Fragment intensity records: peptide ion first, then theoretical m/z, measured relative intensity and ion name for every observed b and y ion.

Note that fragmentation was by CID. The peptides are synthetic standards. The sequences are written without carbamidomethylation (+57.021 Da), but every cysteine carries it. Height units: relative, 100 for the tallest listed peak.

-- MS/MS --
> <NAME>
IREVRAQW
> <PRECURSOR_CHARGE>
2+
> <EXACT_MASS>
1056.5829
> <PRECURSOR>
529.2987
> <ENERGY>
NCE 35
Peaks
MZ:205.097 | intensity:26 | annotation:y1
MZ:249.655 | intensity:4 | annotation:b4++
MZ:270.192 | intensity:24 | annotation:b2
MZ:327.706 | intensity:34 | annotation:b5++
MZ:330.185 | intensity:2 | annotation:y5++
MZ:333.156 | intensity:9 | annotation:y2
MZ:363.224 | intensity:21 | annotation:b6++
MZ:394.706 | intensity:4 | annotation:y6++
MZ:399.235 | intensity:30 | annotation:b3
MZ:404.193 | intensity:8 | annotation:y3
MZ:427.254 | intensity:100 | annotation:b7++
MZ:472.757 | intensity:22 | annotation:y7++
MZ:498.303 | intensity:29 | annotation:b4
MZ:560.294 | intensity:10 | annotation:y4
MZ:654.405 | intensity:10 | annotation:b5
MZ:659.362 | intensity:48 | annotation:y5
MZ:725.442 | intensity:6 | annotation:b6
MZ:788.405 | intensity:63 | annotation:y6
MZ:853.500 | intensity:24 | annotation:b7

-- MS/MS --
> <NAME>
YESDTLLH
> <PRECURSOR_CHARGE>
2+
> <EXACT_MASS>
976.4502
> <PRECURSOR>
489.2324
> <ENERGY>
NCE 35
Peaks
MZ:156.077 | intensity:3 | annotation:y1
MZ:242.150 | intensity:4 | annotation:y4++
MZ:269.161 | intensity:3 | annotation:y2
MZ:293.113 | intensity:50 | annotation:b2
MZ:299.663 | intensity:4 | annotation:y5++
MZ:380.145 | intensity:4 | annotation:b3
MZ:382.245 | intensity:2 | annotation:y3
MZ:407.701 | intensity:4 | annotation:y7++
MZ:483.293 | intensity:7 | annotation:y4
MZ:596.220 | intensity:2 | annotation:b5
MZ:598.320 | intensity:5 | annotation:y5
MZ:685.352 | intensity:100 | annotation:y6
MZ:814.394 | intensity:5 | annotation:y7
MZ:822.388 | intensity:2 | annotation:b7

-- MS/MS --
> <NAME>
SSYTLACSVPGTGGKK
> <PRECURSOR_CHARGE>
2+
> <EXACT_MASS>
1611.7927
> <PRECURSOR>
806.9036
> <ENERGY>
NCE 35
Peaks
MZ:332.229 | intensity:2 | annotation:y3
MZ:372.224 | intensity:1 | annotation:y8++
MZ:389.251 | intensity:3 | annotation:y4
MZ:415.740 | intensity:1 | annotation:y9++
MZ:439.182 | intensity:4 | annotation:b4
MZ:490.298 | intensity:4 | annotation:y5
MZ:495.755 | intensity:1 | annotation:y10++
MZ:531.274 | intensity:2 | annotation:y11++
MZ:547.320 | intensity:5 | annotation:y6
MZ:552.266 | intensity:4 | annotation:b5
MZ:587.816 | intensity:5 | annotation:y12++
MZ:623.304 | intensity:7 | annotation:b6
MZ:638.340 | intensity:11 | annotation:y13++
MZ:644.373 | intensity:100 | annotation:y7
MZ:719.872 | intensity:12 | annotation:y14++
MZ:733.851 | intensity:8 | annotation:b15++
MZ:743.441 | intensity:38 | annotation:y8
MZ:763.388 | intensity:9 | annotation:y15++
MZ:783.334 | intensity:5 | annotation:b7
MZ:830.473 | intensity:24 | annotation:y9
MZ:969.435 | intensity:5 | annotation:b9
MZ:990.504 | intensity:42 | annotation:y10
MZ:1061.541 | intensity:44 | annotation:y11
MZ:1174.625 | intensity:12 | annotation:y12
MZ:1275.673 | intensity:4 | annotation:y13
MZ:1281.578 | intensity:3 | annotation:b13
MZ:1338.599 | intensity:1 | annotation:b14
MZ:1438.736 | intensity:2 | annotation:y14
MZ:1466.694 | intensity:2 | annotation:b15

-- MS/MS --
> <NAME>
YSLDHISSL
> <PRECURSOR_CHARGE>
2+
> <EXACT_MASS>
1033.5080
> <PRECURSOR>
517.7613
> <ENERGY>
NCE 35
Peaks
MZ:219.134 | intensity:43 | annotation:y2
MZ:251.103 | intensity:38 | annotation:b2
MZ:306.166 | intensity:15 | annotation:y3
MZ:392.714 | intensity:6 | annotation:y7++
MZ:408.698 | intensity:3 | annotation:b7++
MZ:419.250 | intensity:6 | annotation:y4
MZ:436.230 | intensity:2 | annotation:y8++
MZ:452.214 | intensity:21 | annotation:b8++
MZ:479.214 | intensity:9 | annotation:b4
MZ:556.309 | intensity:10 | annotation:y5
MZ:616.273 | intensity:14 | annotation:b5
MZ:671.336 | intensity:29 | annotation:y6
MZ:729.357 | intensity:53 | annotation:b6
MZ:784.420 | intensity:100 | annotation:y7
MZ:816.389 | intensity:74 | annotation:b7
MZ:871.452 | intensity:30 | annotation:y8
MZ:903.421 | intensity:44 | annotation:b8

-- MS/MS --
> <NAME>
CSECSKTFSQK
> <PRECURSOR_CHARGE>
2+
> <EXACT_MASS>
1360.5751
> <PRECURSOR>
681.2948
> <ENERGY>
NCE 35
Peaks
MZ:248.070 | intensity:24 | annotation:b2
MZ:275.171 | intensity:8 | annotation:y2
MZ:305.663 | intensity:2 | annotation:y5++
MZ:362.203 | intensity:38 | annotation:y3
MZ:377.113 | intensity:34 | annotation:b3
MZ:493.242 | intensity:24 | annotation:y8++
MZ:500.697 | intensity:4 | annotation:b8++
MZ:509.272 | intensity:46 | annotation:y4
MZ:537.143 | intensity:26 | annotation:b4
MZ:544.213 | intensity:8 | annotation:b9++
MZ:557.763 | intensity:24 | annotation:y9++
MZ:601.280 | intensity:58 | annotation:y10++
MZ:608.242 | intensity:26 | annotation:b10++
MZ:610.320 | intensity:100 | annotation:y5
MZ:624.175 | intensity:44 | annotation:b5
MZ:738.414 | intensity:40 | annotation:y6
MZ:752.270 | intensity:14 | annotation:b6
MZ:825.446 | intensity:68 | annotation:y7
MZ:853.318 | intensity:38 | annotation:b7
MZ:985.477 | intensity:68 | annotation:y8
MZ:1000.386 | intensity:40 | annotation:b8
MZ:1087.418 | intensity:32 | annotation:b9
MZ:1114.520 | intensity:30 | annotation:y9
MZ:1201.552 | intensity:8 | annotation:y10
MZ:1215.477 | intensity:44 | annotation:b10

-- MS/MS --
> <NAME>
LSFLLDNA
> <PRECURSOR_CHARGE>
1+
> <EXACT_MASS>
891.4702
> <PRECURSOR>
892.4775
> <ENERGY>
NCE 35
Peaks
MZ:319.125 | intensity:2 | annotation:y3
MZ:348.192 | intensity:30 | annotation:b3
MZ:432.209 | intensity:25 | annotation:y4
MZ:461.276 | intensity:60 | annotation:b4
MZ:545.293 | intensity:27 | annotation:y5
MZ:574.360 | intensity:78 | annotation:b5
MZ:689.387 | intensity:100 | annotation:b6
MZ:692.361 | intensity:50 | annotation:y6
MZ:779.393 | intensity:2 | annotation:y7
MZ:803.430 | intensity:97 | annotation:b7

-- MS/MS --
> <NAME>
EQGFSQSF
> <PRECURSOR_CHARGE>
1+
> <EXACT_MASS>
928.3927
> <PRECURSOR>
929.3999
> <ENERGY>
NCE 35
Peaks
MZ:381.177 | intensity:15 | annotation:y3
MZ:462.198 | intensity:18 | annotation:b4
MZ:468.209 | intensity:41 | annotation:y4
MZ:549.230 | intensity:18 | annotation:b5
MZ:615.277 | intensity:13 | annotation:y5
MZ:672.299 | intensity:54 | annotation:y6
MZ:677.289 | intensity:51 | annotation:b6
MZ:764.321 | intensity:100 | annotation:b7
MZ:800.357 | intensity:8 | annotation:y7

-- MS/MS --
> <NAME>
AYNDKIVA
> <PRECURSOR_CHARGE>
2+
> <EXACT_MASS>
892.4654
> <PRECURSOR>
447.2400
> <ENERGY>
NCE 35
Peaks
MZ:189.123 | intensity:19 | annotation:y2
MZ:215.655 | intensity:8 | annotation:y4++
MZ:235.108 | intensity:25 | annotation:b2
MZ:302.207 | intensity:1 | annotation:y3
MZ:330.190 | intensity:13 | annotation:y6++
MZ:349.151 | intensity:4 | annotation:b3
MZ:353.182 | intensity:4 | annotation:b6++
MZ:402.716 | intensity:100 | annotation:b7++
MZ:411.721 | intensity:5 | annotation:y7++
MZ:430.302 | intensity:10 | annotation:y4
MZ:464.178 | intensity:3 | annotation:b4
MZ:545.329 | intensity:10 | annotation:y5
MZ:592.273 | intensity:9 | annotation:b5
MZ:659.372 | intensity:69 | annotation:y6
MZ:705.357 | intensity:62 | annotation:b6
MZ:804.425 | intensity:60 | annotation:b7

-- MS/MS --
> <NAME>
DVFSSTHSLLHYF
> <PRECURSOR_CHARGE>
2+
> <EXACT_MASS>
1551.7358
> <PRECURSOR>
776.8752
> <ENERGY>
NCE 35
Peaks
MZ:329.150 | intensity:13 | annotation:y2
MZ:362.171 | intensity:4 | annotation:b3
MZ:431.190 | intensity:3 | annotation:b8++
MZ:449.203 | intensity:4 | annotation:b4
MZ:466.208 | intensity:25 | annotation:y3
MZ:509.261 | intensity:1 | annotation:y8++
MZ:544.275 | intensity:3 | annotation:b10++
MZ:552.777 | intensity:3 | annotation:y9++
MZ:579.293 | intensity:9 | annotation:y4
MZ:596.293 | intensity:16 | annotation:y10++
MZ:612.804 | intensity:96 | annotation:b11++
MZ:637.283 | intensity:4 | annotation:b6
MZ:669.828 | intensity:49 | annotation:y11++
MZ:692.377 | intensity:9 | annotation:y5
MZ:694.336 | intensity:100 | annotation:b12++
MZ:719.362 | intensity:17 | annotation:y12++
MZ:779.409 | intensity:2 | annotation:y6
MZ:861.374 | intensity:10 | annotation:b8
MZ:916.468 | intensity:17 | annotation:y7
MZ:974.458 | intensity:18 | annotation:b9
MZ:1017.515 | intensity:13 | annotation:y8
MZ:1087.542 | intensity:82 | annotation:b10
MZ:1104.547 | intensity:11 | annotation:y9
MZ:1191.579 | intensity:14 | annotation:y10
MZ:1224.601 | intensity:25 | annotation:b11
MZ:1338.648 | intensity:6 | annotation:y11

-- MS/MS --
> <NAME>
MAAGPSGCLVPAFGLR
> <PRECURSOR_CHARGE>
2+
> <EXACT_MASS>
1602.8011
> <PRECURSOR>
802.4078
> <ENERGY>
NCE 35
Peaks
MZ:345.224 | intensity:4 | annotation:y3
MZ:492.293 | intensity:3 | annotation:y4
MZ:563.330 | intensity:2 | annotation:y5
MZ:572.250 | intensity:3 | annotation:b7
MZ:637.340 | intensity:20 | annotation:y12++
MZ:660.383 | intensity:100 | annotation:y6
MZ:665.850 | intensity:28 | annotation:y13++
MZ:701.369 | intensity:29 | annotation:y14++
MZ:732.280 | intensity:3 | annotation:b8
MZ:736.888 | intensity:4 | annotation:y15++
MZ:759.451 | intensity:13 | annotation:y7
MZ:845.364 | intensity:6 | annotation:b9
MZ:872.535 | intensity:9 | annotation:y8
MZ:944.433 | intensity:52 | annotation:b10
MZ:1032.566 | intensity:7 | annotation:y9
MZ:1041.486 | intensity:1 | annotation:b11
MZ:1089.587 | intensity:10 | annotation:y10
MZ:1112.523 | intensity:3 | annotation:b12
MZ:1176.619 | intensity:2 | annotation:y11
MZ:1259.591 | intensity:5 | annotation:b13
MZ:1273.672 | intensity:7 | annotation:y12
MZ:1330.694 | intensity:2 | annotation:y13
MZ:1429.697 | intensity:2 | annotation:b15

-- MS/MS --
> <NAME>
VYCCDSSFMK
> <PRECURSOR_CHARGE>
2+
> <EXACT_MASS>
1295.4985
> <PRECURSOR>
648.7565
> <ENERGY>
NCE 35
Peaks
MZ:263.139 | intensity:15 | annotation:b2
MZ:278.153 | intensity:3 | annotation:y2
MZ:423.170 | intensity:20 | annotation:b3
MZ:425.222 | intensity:4 | annotation:y3
MZ:437.675 | intensity:1 | annotation:y7++
MZ:512.254 | intensity:6 | annotation:y4
MZ:517.691 | intensity:100 | annotation:y8++
MZ:583.200 | intensity:5 | annotation:b4
MZ:599.286 | intensity:58 | annotation:y5
MZ:698.227 | intensity:5 | annotation:b5
MZ:714.313 | intensity:9 | annotation:y6
MZ:785.259 | intensity:1 | annotation:b6
MZ:872.291 | intensity:2 | annotation:b7
MZ:874.343 | intensity:36 | annotation:y7
MZ:1019.360 | intensity:3 | annotation:b8
MZ:1034.374 | intensity:94 | annotation:y8
MZ:1150.400 | intensity:10 | annotation:b9
MZ:1197.437 | intensity:5 | annotation:y9